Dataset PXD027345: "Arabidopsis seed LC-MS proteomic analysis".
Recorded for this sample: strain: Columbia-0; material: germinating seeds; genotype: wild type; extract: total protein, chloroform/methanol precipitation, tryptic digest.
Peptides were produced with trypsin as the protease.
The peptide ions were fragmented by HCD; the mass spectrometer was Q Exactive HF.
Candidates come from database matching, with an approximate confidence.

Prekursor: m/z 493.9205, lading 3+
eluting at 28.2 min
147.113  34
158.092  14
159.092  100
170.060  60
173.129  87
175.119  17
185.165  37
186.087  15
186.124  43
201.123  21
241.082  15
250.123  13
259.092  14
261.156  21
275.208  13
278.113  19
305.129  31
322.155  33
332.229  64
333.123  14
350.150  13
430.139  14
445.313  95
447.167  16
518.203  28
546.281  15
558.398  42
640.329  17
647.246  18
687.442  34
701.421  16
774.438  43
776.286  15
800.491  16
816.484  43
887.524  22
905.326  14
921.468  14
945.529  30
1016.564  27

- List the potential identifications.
  WYNAEEEILGKK (prob. 0.99)

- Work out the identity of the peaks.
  {"imm. W": 159.092, "y4+": 445.313, "y3+": 332.229, "y7+": 816.484, "GK internal": 186.124, "y5+": 558.398, "y1+": 147.113, "y6+": 687.442, "a2+": 322.155, "y8+": 945.529, "b4-NH3+": 518.203, "y9+": 1016.564, "YN internal": 278.113, "b5-NH3+": 647.246, "b3-NH3+": 447.167, "b6-NH3+": 776.286, "NA internal": 186.087, "EE-H2O internal": 241.082, "NA-CO internal": 158.092, "EE internal": 259.092, "b7-NH3+": 905.326, "b2+": 350.150, "y2+": 275.208}

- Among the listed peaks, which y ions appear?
  y1, y2, y3, y4, y5, y6, y7, y8 and y9.

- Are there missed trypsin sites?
  Total missed: 1 (after K11).

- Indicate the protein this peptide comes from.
  Xylose isomerase (XYLA, Q9FKK7), residues 67 to 78; it is shared, with other genes numbering 4.